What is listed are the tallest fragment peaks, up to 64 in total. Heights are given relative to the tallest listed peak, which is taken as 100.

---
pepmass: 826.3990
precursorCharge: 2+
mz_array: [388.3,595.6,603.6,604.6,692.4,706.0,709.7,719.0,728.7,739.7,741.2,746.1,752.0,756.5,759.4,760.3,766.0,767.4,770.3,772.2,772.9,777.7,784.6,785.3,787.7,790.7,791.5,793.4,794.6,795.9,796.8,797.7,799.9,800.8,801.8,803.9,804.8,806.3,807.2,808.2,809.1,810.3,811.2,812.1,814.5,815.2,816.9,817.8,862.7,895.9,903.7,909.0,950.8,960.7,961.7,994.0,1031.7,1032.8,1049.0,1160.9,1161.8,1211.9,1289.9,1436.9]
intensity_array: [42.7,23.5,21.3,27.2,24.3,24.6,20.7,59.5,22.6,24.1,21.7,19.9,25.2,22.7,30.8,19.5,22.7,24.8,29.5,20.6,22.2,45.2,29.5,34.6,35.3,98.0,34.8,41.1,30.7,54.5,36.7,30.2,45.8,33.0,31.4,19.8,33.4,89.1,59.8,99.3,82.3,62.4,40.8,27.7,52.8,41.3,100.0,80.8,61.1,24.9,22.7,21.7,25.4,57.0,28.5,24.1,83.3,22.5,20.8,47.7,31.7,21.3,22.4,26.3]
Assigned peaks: 604.6 -> y4, 790.7 -> y5 +W, 903.7 -> y6 +I, 960.7 -> y7 +G, 1031.7 -> y8 +A, 1160.9 -> y9 +E, 1289.9 -> y10 +E, 1436.9 -> y11 +F, 719.0 -> y11++, 692.4 -> b6, 862.7 -> b8 +GI, 1211.9 -> b10 +WY, 739.7 -> b12++ +EH, 603.6 -> b5-H2O, 791.5 -> y5 M+1, 961.7 -> y7 M+1, 1032.8 -> y8 M+1, 1161.8 -> y9 M+1
ID: SKFEEAGIWYEHR
P(correct): 0.99
Chemical formula: C76H106N20O22
Theoretical neutral mass: 1650.7791 Da
Cleavages seen: 10 of 12
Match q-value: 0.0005

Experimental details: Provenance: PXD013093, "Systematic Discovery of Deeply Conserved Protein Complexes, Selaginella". The sample originates from Selaginella moellendorffii. Sample details: run type: fraction series; material: green tissue; extract: native protein extract, size exclusion chromatography; fraction: SEC fraction 23. Protein cleavage by trypsin. Note that the instrument was Orbitrap Fusion Lumos. MS2 resolution: low (0.5 m/z tolerance).